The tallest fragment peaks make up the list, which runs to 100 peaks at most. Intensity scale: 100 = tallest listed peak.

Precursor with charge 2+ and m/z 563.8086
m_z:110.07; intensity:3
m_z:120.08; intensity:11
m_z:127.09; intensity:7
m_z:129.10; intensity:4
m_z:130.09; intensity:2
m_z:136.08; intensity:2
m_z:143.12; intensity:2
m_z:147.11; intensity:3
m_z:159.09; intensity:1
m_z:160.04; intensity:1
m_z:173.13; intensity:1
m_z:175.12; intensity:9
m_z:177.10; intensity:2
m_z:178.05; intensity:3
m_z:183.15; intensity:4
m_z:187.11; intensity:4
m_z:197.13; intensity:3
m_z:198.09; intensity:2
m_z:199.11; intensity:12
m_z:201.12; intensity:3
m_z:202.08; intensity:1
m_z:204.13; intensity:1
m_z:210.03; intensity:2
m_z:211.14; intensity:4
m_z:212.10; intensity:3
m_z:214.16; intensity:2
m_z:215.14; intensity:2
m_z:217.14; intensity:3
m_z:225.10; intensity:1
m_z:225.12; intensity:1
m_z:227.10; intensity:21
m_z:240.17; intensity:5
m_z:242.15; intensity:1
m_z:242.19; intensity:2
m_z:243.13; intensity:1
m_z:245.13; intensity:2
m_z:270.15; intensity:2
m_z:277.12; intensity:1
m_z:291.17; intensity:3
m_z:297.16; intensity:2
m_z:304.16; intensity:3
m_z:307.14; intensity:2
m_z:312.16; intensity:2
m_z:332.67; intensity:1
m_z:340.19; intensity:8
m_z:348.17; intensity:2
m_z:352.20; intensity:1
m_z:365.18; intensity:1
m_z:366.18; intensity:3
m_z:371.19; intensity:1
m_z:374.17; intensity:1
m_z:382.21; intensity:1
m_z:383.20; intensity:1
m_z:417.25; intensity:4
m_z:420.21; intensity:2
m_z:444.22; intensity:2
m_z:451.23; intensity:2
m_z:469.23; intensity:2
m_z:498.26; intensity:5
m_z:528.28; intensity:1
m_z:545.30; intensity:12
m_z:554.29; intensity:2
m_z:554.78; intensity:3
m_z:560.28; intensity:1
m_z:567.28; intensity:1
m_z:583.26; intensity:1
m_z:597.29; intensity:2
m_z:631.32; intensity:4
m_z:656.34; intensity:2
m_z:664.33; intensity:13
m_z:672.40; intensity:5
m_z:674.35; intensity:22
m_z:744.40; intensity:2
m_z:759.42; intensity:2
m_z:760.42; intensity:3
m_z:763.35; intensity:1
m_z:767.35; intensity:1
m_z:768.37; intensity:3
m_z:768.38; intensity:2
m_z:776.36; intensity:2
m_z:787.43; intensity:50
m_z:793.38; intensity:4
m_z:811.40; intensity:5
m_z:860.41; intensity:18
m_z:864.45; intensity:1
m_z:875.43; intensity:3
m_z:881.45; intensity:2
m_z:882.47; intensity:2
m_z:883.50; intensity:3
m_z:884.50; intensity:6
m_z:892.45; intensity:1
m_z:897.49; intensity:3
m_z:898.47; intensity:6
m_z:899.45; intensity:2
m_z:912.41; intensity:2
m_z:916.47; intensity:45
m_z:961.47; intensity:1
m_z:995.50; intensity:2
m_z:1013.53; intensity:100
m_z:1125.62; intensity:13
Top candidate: IPELEQLER (firm, 99%)
PTMs: none
Chemical formula: C49H83N13O17
Error: -0.3 ppm
Intensity explained: 60%
Bonds covered: 8 of 8
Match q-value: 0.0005
From protein: U3 small nucleolar RNA-associated protein 6 homolog (Utp6, Q8VCY6)
Residues: 13-21
Species: Mus musculus
Neutral mass: 1125.603 Da
Fragment matches: 175.12 is y1, 183.15 is a2, 199.11 is int(PE-CO), 211.14 is b2, 214.16 is int(QL-CO), 215.14 is int(EL-CO), 225.12 is int(EL-H2O), 227.10 is int(PE), 242.15 is int(QL), 243.13 is int(EL), 304.16 is y2, 340.19 is b3, 371.19 is int(LEQ), 417.25 is y3, 469.23 is int(PELE), 498.26 is y8-H2O++, 528.28 is y4-NH3, 545.30 is y4, 597.29 is int(PELEQ), 656.34 is y5-H2O, 674.35 is y5, 787.43 is y6, 898.47 is y7-H2O, 899.45 is y7-NH3, 916.47 is y7, 1013.53 is y8

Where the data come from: This one is from Mus musculus. The sample: strain: EGFP-SSC cell line; material: spermatogonial stem cell lysate; time: 48 h differentiation co-culture; extract: biotin-streptavidin peptide pull-down, on-bead digest. Proteins were subjected to digestion with trypsin. Mass spectrometer: Orbitrap Fusion Lumos. Note that fragments of known charge are reported as if singly charged.